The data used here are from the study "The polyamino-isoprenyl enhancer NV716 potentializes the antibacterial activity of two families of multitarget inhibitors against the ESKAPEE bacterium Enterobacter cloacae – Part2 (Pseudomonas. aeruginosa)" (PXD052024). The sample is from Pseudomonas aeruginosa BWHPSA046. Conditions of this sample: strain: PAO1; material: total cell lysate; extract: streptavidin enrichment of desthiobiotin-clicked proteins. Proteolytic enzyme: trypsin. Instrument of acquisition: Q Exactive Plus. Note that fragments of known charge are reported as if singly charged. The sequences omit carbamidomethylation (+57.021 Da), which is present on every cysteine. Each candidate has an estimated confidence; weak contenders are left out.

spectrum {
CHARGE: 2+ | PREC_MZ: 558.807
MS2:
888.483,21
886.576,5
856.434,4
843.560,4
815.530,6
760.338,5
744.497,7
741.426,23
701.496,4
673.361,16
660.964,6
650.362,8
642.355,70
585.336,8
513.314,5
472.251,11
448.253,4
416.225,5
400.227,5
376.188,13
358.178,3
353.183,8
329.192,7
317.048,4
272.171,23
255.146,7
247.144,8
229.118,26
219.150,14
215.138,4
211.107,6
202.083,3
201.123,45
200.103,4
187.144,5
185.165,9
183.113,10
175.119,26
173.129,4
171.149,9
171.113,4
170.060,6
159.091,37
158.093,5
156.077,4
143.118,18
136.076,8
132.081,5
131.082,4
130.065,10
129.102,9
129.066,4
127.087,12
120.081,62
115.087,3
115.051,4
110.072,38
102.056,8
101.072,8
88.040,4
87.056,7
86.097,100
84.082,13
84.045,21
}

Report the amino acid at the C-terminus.
The residue is arginine (R).

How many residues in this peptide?
10 amino acid residues.

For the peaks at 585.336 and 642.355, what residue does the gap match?
They sit 57.019 apart, and that matches glycine (G) (residue mass 57.021).

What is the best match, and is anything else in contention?
EVFVGLAEPR (almost certain, 99%)

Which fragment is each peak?
imm(E-H2O) 84.045, imm(L/I) 86.097, a1 102.056, imm(F) 120.081, internal-GL-CO 143.118, y1-NH3 158.093, internal-GL 171.113, y1 175.119, a2 201.123, b2-H2O 211.107, internal-VF-CO 219.150, b2 229.118, internal-VF 247.144, y2-NH3 255.146, y2 272.171, b3-H2O 358.178, b3 376.188, y4 472.251, y5 585.336, y6 642.355, y7 741.426